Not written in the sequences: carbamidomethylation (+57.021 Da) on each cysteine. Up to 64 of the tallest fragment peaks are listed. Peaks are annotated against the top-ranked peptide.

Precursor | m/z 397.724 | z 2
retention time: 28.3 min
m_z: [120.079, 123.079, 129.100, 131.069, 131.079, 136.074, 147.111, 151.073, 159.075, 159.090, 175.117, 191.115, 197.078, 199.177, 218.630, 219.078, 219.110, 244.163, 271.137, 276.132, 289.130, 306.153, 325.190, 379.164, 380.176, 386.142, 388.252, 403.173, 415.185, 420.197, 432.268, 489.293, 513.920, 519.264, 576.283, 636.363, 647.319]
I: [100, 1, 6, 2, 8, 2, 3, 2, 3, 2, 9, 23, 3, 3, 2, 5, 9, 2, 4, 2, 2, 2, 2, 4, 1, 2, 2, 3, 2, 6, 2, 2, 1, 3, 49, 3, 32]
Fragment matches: 120.079 (F immonium) | 129.100 (y1-H2O+) | 131.079 (a2+) | 147.111 (y1+) | 159.075 (b2+) | 388.252 (y4+) | 489.293 (y5+) | 636.363 (y6+)
Peptide matches:
1) SAFTLGAK (98%)
Molecular formula: C36H59N9O11 | Monoisotopic mass: 793.4334 Da | Intensity explained: 41% | Bond coverage: 4 of 7 | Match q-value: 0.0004
Probable second peptide in the scan: FAGVNMR/2 at m/z 397.70, with 175.117 (y1+) | 219.110 (b2+) | 276.132 (b3+) | 306.153 (y2+) | 420.197 (y3+) | 519.264 (y4+) | 576.283 (y5+) | 647.319 (y6+)

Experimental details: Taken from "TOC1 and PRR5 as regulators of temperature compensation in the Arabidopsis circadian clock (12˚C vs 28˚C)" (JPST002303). The specimen is from Arabidopsis thaliana. Enzyme: trypsin. The spectra come from Orbitrap Exploris 480, and fragmentation was by HCD.